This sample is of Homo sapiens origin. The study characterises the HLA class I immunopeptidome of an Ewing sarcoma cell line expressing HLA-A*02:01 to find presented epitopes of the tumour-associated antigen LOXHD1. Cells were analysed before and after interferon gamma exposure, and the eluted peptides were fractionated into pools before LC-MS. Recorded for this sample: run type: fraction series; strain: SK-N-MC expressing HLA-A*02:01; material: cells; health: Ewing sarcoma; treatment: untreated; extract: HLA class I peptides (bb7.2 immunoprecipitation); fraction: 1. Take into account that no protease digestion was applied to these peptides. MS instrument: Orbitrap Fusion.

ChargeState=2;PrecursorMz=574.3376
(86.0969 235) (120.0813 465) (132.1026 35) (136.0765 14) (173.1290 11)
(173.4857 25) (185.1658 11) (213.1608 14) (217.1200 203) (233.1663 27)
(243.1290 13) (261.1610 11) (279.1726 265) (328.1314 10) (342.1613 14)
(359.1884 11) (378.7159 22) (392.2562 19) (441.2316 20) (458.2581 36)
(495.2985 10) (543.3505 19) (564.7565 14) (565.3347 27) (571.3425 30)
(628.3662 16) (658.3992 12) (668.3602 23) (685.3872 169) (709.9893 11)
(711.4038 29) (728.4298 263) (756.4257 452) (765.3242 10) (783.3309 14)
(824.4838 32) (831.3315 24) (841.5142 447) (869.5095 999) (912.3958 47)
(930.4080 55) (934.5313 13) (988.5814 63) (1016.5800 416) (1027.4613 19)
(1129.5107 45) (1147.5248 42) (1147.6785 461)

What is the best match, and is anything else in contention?
RMAVIGGAIFL
Certainty: 99%

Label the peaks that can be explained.
132.1026	y1
279.1726	y2
392.2562	y3
359.1884	b3
458.2581	b4
571.3425	b5
628.3662	b6
685.3872	b7
756.4257	b8
378.7159	b8^2
869.5095	b9
1016.5800	b10
261.1610	y2-H2O
342.1613	b3-NH3
441.2316	b4-NH3
668.3602	b7-NH3
543.3505	a5
728.4298	a8
841.5142	a9
988.5814	a10
565.3347	p-H2O^2
1147.6785	p
185.1658	internal VI-CO
213.1608	internal VI
86.0969	imm(L/I)
120.0813	imm(F)

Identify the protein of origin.
Claudin-1 (CLDN1, O95832), residues 117 to 127.